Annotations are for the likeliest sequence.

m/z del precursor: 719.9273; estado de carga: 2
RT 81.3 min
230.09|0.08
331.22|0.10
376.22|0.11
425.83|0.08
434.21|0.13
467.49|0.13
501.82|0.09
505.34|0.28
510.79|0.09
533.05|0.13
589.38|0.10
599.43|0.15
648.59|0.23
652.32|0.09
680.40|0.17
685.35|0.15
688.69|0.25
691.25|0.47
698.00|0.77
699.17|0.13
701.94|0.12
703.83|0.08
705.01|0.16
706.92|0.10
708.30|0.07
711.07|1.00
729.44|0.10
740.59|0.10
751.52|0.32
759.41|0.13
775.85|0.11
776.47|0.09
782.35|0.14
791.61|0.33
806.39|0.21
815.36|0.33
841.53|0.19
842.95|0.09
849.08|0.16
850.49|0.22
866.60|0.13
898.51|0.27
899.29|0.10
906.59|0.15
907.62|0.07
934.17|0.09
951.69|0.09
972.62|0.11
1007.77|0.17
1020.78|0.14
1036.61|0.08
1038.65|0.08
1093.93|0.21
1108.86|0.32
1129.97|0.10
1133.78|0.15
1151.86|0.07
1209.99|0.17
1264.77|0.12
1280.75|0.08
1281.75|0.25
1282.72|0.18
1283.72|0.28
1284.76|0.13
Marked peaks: parent-H2O++ at 711.07; b5 at 751.52; y10 at 1108.86; a3 at 505.34; y6 at 688.69; b6 at 850.49; b4 at 680.40; y9 at 1007.77; b9-H2O at 1133.78; y8 at 906.59; b8-H2O at 1020.78; y7 at 759.41; b10 at 1264.77; b1 at 331.22; y5 at 589.38; b7 at 951.69; b8 at 1038.65; y8 isotope at 907.62; b9 at 1151.86
Candidate peptides:
1) (+229.16)-TTTFAVTSILR	99%
Modified residues: a TMT 6/10/11-plex tag on the N-terminus
Molecular formula: C62[13C]4H112N15[15N]O19
Precursor mass error: +0.4 ppm
Explained intensity: 35%
Bond coverage: 10 of 10
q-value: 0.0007
Protein's organism: Homo sapiens
Precursor neutral mass: 1437.840 Da
Cleavage: one end was not made by the enzyme
Order not fixed by the main ion series: none

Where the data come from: Derived from Homo sapiens. Recorded for this sample: material: bronchoalveolar lavage fluid supernatant; mixed groups: active TB pretreatment and end of treatment in one TMT set; extract: albumin and IgG depleted, C18 StageTip fractionated peptides; fraction: fraction 8. Protein digestion was performed with trypsin. Acquired on Orbitrap Fusion Lumos with CID. MS2 resolution: low (0.5 m/z tolerance).